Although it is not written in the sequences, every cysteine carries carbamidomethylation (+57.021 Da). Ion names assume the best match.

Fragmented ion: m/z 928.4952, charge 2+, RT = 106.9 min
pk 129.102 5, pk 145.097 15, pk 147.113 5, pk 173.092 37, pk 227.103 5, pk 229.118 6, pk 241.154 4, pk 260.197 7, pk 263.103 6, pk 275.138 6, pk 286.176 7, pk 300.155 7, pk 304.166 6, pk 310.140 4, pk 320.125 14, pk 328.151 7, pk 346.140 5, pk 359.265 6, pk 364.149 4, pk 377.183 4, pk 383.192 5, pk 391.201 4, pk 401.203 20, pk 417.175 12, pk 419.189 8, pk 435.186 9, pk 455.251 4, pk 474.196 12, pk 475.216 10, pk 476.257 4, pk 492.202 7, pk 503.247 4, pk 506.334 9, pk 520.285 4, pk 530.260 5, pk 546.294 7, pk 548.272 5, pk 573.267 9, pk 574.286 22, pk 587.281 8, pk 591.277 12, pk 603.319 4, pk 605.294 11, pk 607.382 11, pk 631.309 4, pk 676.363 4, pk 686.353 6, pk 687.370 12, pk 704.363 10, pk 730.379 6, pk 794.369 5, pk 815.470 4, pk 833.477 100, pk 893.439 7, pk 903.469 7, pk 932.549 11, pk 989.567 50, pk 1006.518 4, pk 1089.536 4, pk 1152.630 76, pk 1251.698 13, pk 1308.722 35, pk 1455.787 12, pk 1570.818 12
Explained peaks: 147.11: y1, 260.20: y2, 359.27: y3, 506.33: y4, 607.38: y5, 833.48: y7, 932.55: y8, 989.57: y9, 1152.63: y10, 1251.70: y11, 1308.72: y12, 1455.79: y13, 1570.82: y14, 173.09: b2, 286.18: b3, 401.20: b4, 548.27: b5, 605.29: b6, 704.36: b7, 129.10: y1-H2O, 815.47: y7-H2O, 383.19: b4-H2O, 530.26: b5-H2O, 587.28: b6-H2O, 686.35: b7-H2O, 145.10: a2, 676.36: a7, 227.10: int(PE), 229.12: int(ID), 263.10: int(DF), 300.16: int(AID), 304.17: int(FGV), 310.14: int(PET-H2O), 320.13: int(DFG), 328.15: int(PET), 377.18: int(GVYG), 419.19: int(DFGV), 475.22: int(PETF), 574.29: int(PETFV), 687.37: int(PETFVI)
Rank 1: TAIDFGVYGVPETFVIK
P(correct): 99%
Modifications: none
Calculated mass: 1854.9768 Da
Matched intensity: 80%
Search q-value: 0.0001
Measured neutral mass: 1854.976 Da
Stretches of unproven order: T1-A2, P11-E12

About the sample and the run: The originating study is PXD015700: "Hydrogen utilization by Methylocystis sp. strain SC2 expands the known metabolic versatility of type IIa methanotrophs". The sample was sourced from Methylocystis hydrogenophila. Experimental condition: strain: SC2; material: cells. Proteolysis: trypsin. Acquisition was done on Q Exactive.